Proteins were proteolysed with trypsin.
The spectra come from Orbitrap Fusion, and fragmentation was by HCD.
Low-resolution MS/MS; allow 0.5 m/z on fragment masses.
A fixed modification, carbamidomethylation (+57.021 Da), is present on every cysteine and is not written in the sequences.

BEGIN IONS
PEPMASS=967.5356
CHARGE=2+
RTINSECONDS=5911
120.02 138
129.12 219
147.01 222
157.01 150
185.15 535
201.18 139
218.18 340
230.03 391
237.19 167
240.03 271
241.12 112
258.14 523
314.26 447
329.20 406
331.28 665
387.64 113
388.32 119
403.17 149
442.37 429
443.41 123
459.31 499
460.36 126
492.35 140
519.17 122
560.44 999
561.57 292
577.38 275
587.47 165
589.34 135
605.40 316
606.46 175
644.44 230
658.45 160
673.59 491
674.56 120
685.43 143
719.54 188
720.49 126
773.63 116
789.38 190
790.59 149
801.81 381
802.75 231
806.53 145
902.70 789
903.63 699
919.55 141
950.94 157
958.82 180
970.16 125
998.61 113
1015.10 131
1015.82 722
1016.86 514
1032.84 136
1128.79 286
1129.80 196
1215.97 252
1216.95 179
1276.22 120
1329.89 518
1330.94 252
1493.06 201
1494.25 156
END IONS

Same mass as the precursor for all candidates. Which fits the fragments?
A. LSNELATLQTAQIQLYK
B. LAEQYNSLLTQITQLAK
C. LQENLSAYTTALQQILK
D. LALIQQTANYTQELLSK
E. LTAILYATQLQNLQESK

Candidate B.

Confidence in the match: firm
Ions assigned: 147.01 -> y1, 218.18 -> y2, 331.28 -> y3, 459.31 -> y4, 560.44 -> y5, 673.59 -> y6, 801.81 -> y7, 902.70 -> y8, 1015.82 -> y9, 1128.79 -> y10, 1215.97 -> y11, 1329.89 -> y12, 1493.06 -> y13, 185.15 -> b2, 314.26 -> b3, 442.37 -> b4, 605.40 -> b5, 719.54 -> b6, 806.53 -> b7, 919.55 -> b8, 1032.84 -> b9, 129.12 -> y1-H2O, 201.18 -> y2-NH3, 998.61 -> y9-NH3, 587.47 -> b5-H2O, 789.38 -> b7-NH3, 577.38 -> a5, 958.82 -> prec-H2O 2+, 443.41 -> b4 iso1, 460.36 -> y4 iso1, 561.57 -> y5 iso1, 674.56 -> y6 iso1, 802.75 -> y7 iso1, 1016.86 -> y9 iso1, 1129.80 -> y10 iso1, 1216.95 -> y11 iso1, 1330.94 -> y12 iso1, 1494.25 -> y13 iso1